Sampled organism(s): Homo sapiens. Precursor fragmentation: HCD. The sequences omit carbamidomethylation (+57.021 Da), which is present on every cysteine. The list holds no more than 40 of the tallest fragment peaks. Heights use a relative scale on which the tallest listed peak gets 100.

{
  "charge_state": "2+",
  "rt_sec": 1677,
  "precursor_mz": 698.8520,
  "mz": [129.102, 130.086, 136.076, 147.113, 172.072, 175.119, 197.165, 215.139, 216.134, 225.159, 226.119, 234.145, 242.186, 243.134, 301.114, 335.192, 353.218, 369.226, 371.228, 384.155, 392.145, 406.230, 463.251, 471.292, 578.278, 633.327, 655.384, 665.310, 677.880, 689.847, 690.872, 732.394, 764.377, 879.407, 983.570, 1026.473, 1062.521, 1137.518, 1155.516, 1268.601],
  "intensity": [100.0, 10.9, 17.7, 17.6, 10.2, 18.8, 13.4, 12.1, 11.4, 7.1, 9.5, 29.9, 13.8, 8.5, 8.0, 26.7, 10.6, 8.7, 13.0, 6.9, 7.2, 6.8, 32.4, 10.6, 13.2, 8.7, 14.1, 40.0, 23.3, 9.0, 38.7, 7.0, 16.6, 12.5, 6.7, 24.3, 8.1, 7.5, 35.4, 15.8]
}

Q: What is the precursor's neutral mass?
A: Result 1395.689 Da; calc: (m/z − 1.00728) × 2.

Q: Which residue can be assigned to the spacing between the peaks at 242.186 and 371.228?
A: The peaks are 129.042 apart, matching glutamate (E) with residue mass 129.043.

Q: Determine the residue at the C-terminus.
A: That is lysine (K).

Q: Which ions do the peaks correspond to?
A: 147.113 -> y1 +K, 234.145 -> y2 +S, 335.192 -> y3 +T, 406.230 -> y4 +A, 463.251 -> y5 +G, 578.278 -> y6 +D, 665.310 -> y7 +S, 764.377 -> y8 +V, 879.407 -> y9 +D, 1026.473 -> y10 +F, 1155.516 -> y11 +E, 1268.601 -> y12 +L, 242.186 -> b2 +KL, 371.228 -> b3 +E, 633.327 -> b5 +FD, 732.394 -> b6 +V, 129.102 -> y1-18, 130.086 -> y1-17, 216.134 -> y2-18, 225.159 -> b2-17, 353.218 -> b3-18, 689.847 -> precursor-18^2, 215.139 -> internal LE-28, 243.134 -> internal LE, 392.145 -> internal EFD

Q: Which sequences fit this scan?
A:
1. KLEFDVSDGATSK (prob. 99%)

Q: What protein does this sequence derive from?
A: Transforming acidic coiled-coil-containing protein 3 (TACC3, Q9Y6A5), residues 337 to 349.

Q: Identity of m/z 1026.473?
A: m/z 1026.473 is due to y10, that is, the last 10 residues (FDVSDGATSK), charge 1+.

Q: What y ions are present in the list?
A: y1, y2, y3, y4, y5, y6, y7, y8, y9, y10, y11 and y12.